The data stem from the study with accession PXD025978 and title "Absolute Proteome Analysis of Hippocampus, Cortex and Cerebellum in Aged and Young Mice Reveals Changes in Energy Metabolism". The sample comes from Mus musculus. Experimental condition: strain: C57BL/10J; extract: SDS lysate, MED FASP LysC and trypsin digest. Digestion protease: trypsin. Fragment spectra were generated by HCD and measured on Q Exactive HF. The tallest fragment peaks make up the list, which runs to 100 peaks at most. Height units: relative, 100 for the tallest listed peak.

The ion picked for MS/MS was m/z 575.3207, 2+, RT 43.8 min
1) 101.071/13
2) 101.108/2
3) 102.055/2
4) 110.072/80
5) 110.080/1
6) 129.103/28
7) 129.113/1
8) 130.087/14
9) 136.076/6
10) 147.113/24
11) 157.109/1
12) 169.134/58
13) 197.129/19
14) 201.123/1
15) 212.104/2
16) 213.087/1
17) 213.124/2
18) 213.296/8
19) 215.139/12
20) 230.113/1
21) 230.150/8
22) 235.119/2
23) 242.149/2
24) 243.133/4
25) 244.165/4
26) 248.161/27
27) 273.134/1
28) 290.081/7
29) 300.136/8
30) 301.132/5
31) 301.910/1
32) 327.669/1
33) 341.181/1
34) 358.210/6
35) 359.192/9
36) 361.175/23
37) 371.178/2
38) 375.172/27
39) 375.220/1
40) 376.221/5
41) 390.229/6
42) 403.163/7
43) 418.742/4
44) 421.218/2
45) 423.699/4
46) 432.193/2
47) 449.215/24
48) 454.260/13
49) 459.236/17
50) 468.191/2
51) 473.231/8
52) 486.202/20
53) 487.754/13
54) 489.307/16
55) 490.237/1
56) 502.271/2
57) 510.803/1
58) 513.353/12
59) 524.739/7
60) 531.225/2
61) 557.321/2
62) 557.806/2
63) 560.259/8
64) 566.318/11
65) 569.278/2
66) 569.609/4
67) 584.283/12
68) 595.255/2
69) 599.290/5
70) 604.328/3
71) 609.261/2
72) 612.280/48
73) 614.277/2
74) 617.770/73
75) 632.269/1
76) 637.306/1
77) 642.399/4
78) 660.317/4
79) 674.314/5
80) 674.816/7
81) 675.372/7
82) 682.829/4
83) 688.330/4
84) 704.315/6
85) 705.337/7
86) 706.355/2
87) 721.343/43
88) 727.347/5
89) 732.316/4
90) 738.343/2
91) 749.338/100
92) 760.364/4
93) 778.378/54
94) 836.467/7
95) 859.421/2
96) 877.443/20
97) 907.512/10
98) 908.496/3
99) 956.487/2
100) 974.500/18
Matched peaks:
m/z 101.11: imm. K
m/z 102.06: a1
m/z 110.07: imm. H
m/z 129.10: y1-H2O
m/z 129.11: imm. R
m/z 130.09: y1-NH3
m/z 147.11: y1
m/z 215.14: a2
m/z 243.13: b2
m/z 390.23: y6++
m/z 418.74: y7++
m/z 454.26: y8++
m/z 490.24: b5-H2O
m/z 502.27: b9++
m/z 510.80: y9++
m/z 513.35: y4
m/z 566.32: prec-H2O++
m/z 642.40: y5
m/z 836.47: y7
m/z 907.51: y8
Candidate: EIAGHEPRIK, 90%
Modified residues: none | Chemical formula: C50H84N16O15 | Calculated mass: 1148.6302 Da | Precursor mass error: -2.9 ppm | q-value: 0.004 | Observed mass: 1148.627 Da | Stretches of unproven order: P7-I9